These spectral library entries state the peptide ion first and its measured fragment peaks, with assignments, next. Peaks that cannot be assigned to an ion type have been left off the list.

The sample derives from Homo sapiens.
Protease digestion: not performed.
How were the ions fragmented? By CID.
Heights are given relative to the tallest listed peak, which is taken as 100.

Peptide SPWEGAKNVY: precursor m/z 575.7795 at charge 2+
#1 969.4799		100 <b9>
#2 485.2444		66 <b9 2+>
#3 651.3472		56 <y6>
#4 483.7373		50 <y8 2+>
#5 500.2138		47 <b4>
#6 532.2635		31 <y9 2+>
#7 870.4067		31 <b8>
#8 628.2672		27 <b6>
#9 342.2146		25 <internal-KNV>
#10 780.3834		21 <y7>
#11 476.2456		21 <b9-H2O 2+>
#12 475.2261		21 <y8-NH3 2+>
#13 371.1700		20 <b3>
Match probability: 0.99

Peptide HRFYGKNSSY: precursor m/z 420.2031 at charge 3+
#1 539.2641		100 <b9 2+>
#2 414.2003		82 <parent-H2O 3+>
#3 530.2587		53 <b9-H2O 2+>
#4 182.0812		48 <y1>
#5 414.5293		46 <parent-NH3 3+>
#6 495.7505		31 <b8 2+>
#7 452.2313		20 <b7 2+>
#8 136.0758		19 <Imm-Y>
#9 294.1671		16 <b2>
#10 561.2727		15 <y9 2+>
#11 443.2294		14 <b7-H2O 2+>
Match probability: 0.99

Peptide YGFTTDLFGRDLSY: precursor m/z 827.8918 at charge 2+
#1 710.3486		100 <y6>
#2 857.4189		83 <y7>
#3 1386.6761		72 <b12>
#4 737.3527		70 <b13 2+>
#5 728.3467		49 <b13-H2O 2+>
#6 693.8353		35 <b12 2+>
#7 1186.5809		34 <y10>
#8 1158.5739		29 <b10>
#9 927.4202		28 <b8-H2O>
#10 818.8876		28 <parent-H2O 2+>
#11 971.5000		26 <y8 isotope>
#12 684.8316		26 <b12-H2O 2+>
#13 798.3649		25 <b7>
#14 1287.6401		25 <y11>
#15 970.4996		22 <y8>
#16 1273.5837		20 <b11>
#17 945.4265		20 <b8>
#18 637.2945		20 <b11 2+>
#19 1085.5283		18 <y9>
#20 780.3569		18 <b7-H2O>
#21 667.2626		18 <b6-H2O>
Match probability: 0.99